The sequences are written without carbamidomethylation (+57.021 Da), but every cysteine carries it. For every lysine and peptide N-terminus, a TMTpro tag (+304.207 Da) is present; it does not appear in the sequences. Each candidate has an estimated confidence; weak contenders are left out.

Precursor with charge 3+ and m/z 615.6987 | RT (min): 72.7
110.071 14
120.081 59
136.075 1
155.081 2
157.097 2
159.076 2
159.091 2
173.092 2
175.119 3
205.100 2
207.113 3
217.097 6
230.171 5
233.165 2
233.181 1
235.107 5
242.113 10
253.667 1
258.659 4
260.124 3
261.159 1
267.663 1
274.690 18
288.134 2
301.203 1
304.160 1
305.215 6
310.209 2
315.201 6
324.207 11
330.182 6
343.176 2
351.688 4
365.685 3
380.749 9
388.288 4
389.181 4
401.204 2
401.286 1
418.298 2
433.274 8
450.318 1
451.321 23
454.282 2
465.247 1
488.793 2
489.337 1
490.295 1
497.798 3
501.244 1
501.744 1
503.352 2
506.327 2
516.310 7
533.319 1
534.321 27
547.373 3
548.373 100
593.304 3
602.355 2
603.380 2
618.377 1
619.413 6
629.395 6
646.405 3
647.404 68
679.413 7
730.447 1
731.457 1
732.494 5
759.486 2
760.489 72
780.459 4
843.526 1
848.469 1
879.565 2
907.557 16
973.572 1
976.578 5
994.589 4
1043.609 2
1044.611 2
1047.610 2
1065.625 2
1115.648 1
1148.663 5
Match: QTLLFSATMPK
P(correct): 0.99
Calculated monoisotopic mass: 1844.0727 Da; Mass error: +0.9 ppm; Bonds covered: 10 of 10; From protein: Probable ATP-dependent RNA helicase DDX41 (DDX41, Q9UJV9); Protein positions: 370-380; Organism: Homo sapiens; Precursor neutral mass: 1844.074 Da; Residues the ladder does not order: none
Peaks accounted for:
mz,ion
451.32,y1
548.37,y2
274.69,y2++
679.41,y3
780.46,y4
433.27,b1
534.32,b2
647.40,b3
760.49,b4
907.56,b5
994.59,b6
1065.63,b7
516.31,b2-H2O
629.40,b3-H2O
976.58,b6-H2O
1047.61,b7-H2O
1148.66,b8-H2O
506.33,a2
619.41,a3
732.49,a4
879.57,a5
155.08,int AT-H2O
159.08,int SA
173.09,int AT
207.11,int FS-CO
217.10,int FS-H2O
233.17,int LF-CO
235.11,int FS
242.11,int SAT-H2O
260.12,int SAT
261.16,int LF
120.08,immonium F
305.22,tag ion

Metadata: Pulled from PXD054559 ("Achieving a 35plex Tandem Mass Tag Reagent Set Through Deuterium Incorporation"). The sample derives from Homo sapiens. Recorded for this sample: material: cells. Digestion enzyme: trypsin. Ion dissociation was performed by HCD.